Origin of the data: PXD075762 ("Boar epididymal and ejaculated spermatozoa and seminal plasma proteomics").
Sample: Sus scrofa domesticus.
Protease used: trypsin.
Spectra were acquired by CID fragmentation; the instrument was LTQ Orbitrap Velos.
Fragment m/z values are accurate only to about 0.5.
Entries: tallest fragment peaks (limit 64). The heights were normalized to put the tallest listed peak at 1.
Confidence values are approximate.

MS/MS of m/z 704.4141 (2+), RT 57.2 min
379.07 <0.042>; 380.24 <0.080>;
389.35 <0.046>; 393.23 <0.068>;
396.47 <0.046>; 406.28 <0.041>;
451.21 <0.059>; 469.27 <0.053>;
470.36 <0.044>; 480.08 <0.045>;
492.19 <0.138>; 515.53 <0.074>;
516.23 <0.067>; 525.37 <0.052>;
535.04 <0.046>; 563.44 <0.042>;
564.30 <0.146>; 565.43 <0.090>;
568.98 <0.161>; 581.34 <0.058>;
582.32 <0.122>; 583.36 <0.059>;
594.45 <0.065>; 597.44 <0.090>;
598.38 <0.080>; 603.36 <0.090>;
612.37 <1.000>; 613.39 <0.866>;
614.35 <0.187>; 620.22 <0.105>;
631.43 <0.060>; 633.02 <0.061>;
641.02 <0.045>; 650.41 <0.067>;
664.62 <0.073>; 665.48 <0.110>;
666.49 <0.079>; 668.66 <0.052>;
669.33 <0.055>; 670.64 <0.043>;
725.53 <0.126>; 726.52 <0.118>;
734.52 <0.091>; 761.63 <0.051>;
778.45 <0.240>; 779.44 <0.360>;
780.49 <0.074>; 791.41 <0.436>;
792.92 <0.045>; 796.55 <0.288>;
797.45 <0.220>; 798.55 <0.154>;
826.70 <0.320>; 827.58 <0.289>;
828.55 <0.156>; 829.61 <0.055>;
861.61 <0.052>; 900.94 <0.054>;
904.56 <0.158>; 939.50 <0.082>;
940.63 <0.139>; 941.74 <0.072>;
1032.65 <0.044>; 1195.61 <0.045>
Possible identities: {"GASGPVLTLPPGTLK": 0.90}
PTMs: none | Calculated mass: 1406.8133 Da | Explained intensity: 33% | Backbone bonds with an ion: 5 of 14 | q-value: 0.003 | Neutral mass: 1406.814 Da | Specificity: one end was not made by the enzyme | Stretches of unproven order: G1-V6, P11-K15
Peaks accounted for: 451.21: b(6)-H2O | 469.27: b(6) | 515.53: y(5) | 564.30: b(7)-H2O | 582.32: b(7) | 583.36: b(7) 13C | 594.45: y(6)-H2O | 612.37: y(6) | 665.48: b(8)-H2O | 725.53: y(7) | 778.45: b(9)-H2O | 796.55: b(9) | 826.70: y(8) | 939.50: y(9)